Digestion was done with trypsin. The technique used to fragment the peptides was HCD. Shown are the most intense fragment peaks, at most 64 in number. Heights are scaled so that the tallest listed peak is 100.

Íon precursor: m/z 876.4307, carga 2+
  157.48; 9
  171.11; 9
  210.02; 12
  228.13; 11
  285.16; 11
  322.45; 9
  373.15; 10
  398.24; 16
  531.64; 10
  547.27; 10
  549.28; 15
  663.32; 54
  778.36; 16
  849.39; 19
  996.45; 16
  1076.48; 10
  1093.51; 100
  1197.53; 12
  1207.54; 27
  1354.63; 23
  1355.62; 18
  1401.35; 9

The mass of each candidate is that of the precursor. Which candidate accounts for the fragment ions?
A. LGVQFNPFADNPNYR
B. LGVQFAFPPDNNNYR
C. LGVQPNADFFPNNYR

Candidate A, LGVQFNPFADNPNYR. Matches among the b and y ions: 10 for A, 4 for B and 4 for C.

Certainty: near certain
Marked peaks:
  549.28 y4
  663.32 y5
  778.36 y6
  849.39 y7
  996.45 y8
  1093.51 y9
  1207.54 y10
  1354.63 y11
  171.11 b2
  398.24 b4
  1076.48 y9-NH3
  228.13 VQ internal
  285.16 GVQ internal